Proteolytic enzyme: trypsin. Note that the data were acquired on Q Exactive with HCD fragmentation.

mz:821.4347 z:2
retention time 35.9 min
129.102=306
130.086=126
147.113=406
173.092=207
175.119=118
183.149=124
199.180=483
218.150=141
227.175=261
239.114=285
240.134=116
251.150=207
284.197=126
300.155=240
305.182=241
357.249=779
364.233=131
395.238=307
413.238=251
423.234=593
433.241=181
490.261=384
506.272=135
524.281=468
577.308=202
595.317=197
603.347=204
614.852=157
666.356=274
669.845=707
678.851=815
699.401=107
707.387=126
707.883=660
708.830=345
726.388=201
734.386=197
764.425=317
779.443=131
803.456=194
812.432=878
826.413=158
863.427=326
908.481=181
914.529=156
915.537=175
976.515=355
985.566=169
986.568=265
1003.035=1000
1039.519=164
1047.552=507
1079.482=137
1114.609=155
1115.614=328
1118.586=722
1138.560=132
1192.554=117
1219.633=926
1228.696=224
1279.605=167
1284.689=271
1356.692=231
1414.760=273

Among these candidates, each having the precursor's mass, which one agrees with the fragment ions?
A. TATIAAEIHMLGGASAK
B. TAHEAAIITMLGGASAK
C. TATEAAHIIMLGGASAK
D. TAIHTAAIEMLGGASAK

D (TAIHTAAIEMLGGASAK). Count of matched b and y ions: 10 for A, 10 for B, 10 for C and 22 for D.

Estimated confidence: 99%
Annotated peaks: y1-H2O 129.102, y1-NH3 130.086, y1 147.113, b2 173.092, y2 218.150, internal-HT 239.114, internal-IH 251.150, y3 305.182, a4 395.238, b4 423.234, y5 433.241, y6 490.261, b5-H2O 506.272, b5 524.281, b6-H2O 577.308, b6 595.317, y7 603.347, b7 666.356, y14-H2O^2 669.845, y14^2 678.851, y15-H2O^2 726.388, y8 734.386, b8 779.443, parent-H2O^2 812.432, y9 863.427, b9 908.481, y10 976.515, b10 1039.519, y11 1047.552, y12 1118.586, y13 1219.633, y14 1356.692
Looks chimeric with: LLGELEASKENVPIK, 2+, precursor 820.47. Ions: b2 227.175, b3 284.197, y3 357.249, b4 413.238, y6 699.401, y8 914.529, y9 985.566, y10 1114.609